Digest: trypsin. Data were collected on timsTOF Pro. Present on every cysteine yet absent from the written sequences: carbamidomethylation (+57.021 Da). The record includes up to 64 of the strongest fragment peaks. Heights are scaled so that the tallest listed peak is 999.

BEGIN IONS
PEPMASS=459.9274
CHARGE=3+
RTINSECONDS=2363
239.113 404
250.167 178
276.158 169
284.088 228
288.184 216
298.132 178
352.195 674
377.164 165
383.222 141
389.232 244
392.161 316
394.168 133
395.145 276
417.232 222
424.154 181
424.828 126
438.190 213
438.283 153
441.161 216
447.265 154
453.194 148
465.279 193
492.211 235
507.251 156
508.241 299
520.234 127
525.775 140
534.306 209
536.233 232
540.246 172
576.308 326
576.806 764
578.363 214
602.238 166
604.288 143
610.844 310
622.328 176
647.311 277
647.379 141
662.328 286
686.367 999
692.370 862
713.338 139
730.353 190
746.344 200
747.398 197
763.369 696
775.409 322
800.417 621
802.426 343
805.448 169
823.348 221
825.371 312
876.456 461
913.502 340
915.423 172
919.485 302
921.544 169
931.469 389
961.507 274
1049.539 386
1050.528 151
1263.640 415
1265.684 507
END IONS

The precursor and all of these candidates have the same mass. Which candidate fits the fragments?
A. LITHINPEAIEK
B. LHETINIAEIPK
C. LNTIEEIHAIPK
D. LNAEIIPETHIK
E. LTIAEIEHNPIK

Candidate A, LITHINPEAIEK. Matches among the b and y ions: 9 for A, 0 for B, 0 for C, 0 for D and 1 for E.

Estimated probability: 99%
Ions assigned: 276.158: y2, 389.232: y3, 686.367: y6, 800.417: y7, 913.502: y8, 525.775: y9++, 576.308: y10++, 465.279: b4, 578.363: b5, 447.265: b4-H2O